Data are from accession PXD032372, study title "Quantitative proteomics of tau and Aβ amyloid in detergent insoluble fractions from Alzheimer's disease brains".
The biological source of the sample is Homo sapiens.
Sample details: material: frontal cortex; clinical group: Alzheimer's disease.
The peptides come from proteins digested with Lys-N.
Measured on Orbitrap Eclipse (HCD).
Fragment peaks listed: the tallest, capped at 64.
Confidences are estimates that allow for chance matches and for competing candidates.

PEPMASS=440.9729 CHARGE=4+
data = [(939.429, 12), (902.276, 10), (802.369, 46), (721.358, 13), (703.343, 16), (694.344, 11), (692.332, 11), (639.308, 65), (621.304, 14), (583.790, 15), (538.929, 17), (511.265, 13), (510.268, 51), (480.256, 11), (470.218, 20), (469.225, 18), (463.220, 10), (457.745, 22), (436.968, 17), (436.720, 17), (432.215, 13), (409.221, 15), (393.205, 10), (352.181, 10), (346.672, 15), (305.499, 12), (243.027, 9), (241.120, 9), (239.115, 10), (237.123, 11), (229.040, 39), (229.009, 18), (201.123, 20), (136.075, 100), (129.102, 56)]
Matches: {"KEVTHNIHYETYRA": "near certain"}
PTMs: none
Chemical formula: C78H117N23O24
Calculated mass: 1759.8642 Da
Intensity explained: 61%
Cleavages seen: 7 of 13
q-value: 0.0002
Protein's organism: Homo sapiens
Order not shown by the fragments: K1-H5, Y12-A14
Matched peaks: y3 at 409.221 | y4 at 510.268 | y5 at 639.308 | y6 at 802.369 | y7 at 939.429 | y7²⁺ at 470.218 | y9²⁺ at 583.790 | b6³⁺ at 237.123 | b8²⁺ at 480.256 | y5-H2O at 621.304 | b2-NH3 at 241.120 | b6-NH3 at 692.332 | b6-NH3²⁺ at 346.672 | parent-NH3⁴⁺ at 436.720 | int VT at 201.123 | int TH at 239.115 | imm. Y at 136.075 | parent-NH3⁴⁺ 13C at 436.968